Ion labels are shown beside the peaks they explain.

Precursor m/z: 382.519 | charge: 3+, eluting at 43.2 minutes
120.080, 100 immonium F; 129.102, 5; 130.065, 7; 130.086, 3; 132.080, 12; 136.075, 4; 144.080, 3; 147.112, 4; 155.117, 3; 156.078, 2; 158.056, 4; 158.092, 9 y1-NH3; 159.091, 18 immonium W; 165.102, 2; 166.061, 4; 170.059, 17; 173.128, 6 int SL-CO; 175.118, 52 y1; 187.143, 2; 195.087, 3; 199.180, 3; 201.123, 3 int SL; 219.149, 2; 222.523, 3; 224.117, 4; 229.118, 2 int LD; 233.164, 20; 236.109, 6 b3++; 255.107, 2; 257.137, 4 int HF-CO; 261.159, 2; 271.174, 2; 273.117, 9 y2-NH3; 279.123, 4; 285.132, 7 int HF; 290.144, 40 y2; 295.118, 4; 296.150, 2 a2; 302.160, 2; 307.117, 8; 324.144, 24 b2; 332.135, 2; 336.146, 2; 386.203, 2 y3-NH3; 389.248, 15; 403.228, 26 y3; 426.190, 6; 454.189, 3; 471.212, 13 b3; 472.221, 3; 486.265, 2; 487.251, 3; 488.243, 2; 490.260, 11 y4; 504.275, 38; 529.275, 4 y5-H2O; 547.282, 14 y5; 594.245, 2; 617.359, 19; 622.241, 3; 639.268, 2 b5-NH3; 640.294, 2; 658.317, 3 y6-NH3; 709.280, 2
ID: WHFQGSLDR
Match confidence: 99%
Calculated mass: 1144.5414 Da | Backbone bonds with an ion: 7 of 8

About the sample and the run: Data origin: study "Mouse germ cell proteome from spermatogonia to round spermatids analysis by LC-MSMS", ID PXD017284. Species: Mus musculus. Sample details: material: male germ cells; fraction: fraction 3. Protein cleavage by trypsin. Mass spectrometer: Q Exactive HF. Fragmentation method: HCD.